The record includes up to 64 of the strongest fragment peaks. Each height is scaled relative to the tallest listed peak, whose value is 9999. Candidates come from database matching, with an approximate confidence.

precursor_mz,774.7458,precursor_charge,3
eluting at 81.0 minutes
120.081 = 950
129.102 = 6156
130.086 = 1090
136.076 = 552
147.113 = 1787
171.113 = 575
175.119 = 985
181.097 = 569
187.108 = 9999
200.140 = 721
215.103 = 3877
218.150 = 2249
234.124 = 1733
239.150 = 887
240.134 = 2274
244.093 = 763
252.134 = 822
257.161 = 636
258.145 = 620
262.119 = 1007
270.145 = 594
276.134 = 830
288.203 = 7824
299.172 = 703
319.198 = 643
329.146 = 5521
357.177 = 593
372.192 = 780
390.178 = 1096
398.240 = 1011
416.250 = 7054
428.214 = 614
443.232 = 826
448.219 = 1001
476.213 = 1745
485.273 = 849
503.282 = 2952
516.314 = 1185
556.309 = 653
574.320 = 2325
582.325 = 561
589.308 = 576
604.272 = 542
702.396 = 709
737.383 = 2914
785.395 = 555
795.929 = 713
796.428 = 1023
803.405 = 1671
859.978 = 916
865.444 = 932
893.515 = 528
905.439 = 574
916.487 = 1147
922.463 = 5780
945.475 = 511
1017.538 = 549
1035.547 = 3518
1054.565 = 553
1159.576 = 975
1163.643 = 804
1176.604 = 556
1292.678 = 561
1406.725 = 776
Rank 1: N[+0.9840]VNFQKAINEKLGQYASPTAK (0.99)
Mods: deamidation on N1; Monoisotopic mass: 2321.2016 Da; Intensity explained: 85%; Measured neutral mass: 2321.216 Da
Peak assignments:
120.081 imm F
129.102 y1-H2O
130.086 y1-NH3
136.076 imm Y
147.113 y1
171.113 internal LG
187.108 a2
200.140 y2-H2O
215.103 b2
218.150 y2
234.124 internal NF-CO
240.134 internal EK-H2O
244.093 internal NE
252.134 internal PTA-H2O
257.161 internal QK
258.145 internal EK
262.119 internal NF
270.145 internal PTA
276.134 internal FQ
299.172 internal AIN
319.198 y3
329.146 b3
357.177 internal INE
390.178 internal NFQ
398.240 y4-H2O
416.250 y4
428.214 internal AINE
448.219 a4
476.213 b4
485.273 y5-H2O
503.282 y5
556.309 y6-H2O
574.320 y6
582.325 y11^2
604.272 b5
737.383 y7
785.395 b7-H2O
795.929 y15^2
796.428 y15^2 13C
803.405 b7
859.978 y16^2
865.444 y8
905.439 y9-NH3
916.487 b8
922.463 y9
945.475 b17-NH3^2
1017.538 y10-H2O
1035.547 y10
1054.565 y19^2
1159.576 b10
1163.643 y11
1292.678 y12
1406.725 y13

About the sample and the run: The sample originates from Homo sapiens. Sample conditions: clinical group: histologically normal; time: adult; material: gallbladder; extract: basic reversed-phase peptide fractionation; method: basic reversed-phase fractionation, LTQ Orbitrap Elite; fraction: 21. The sample was digested using trypsin. Fragmentation method: HCD.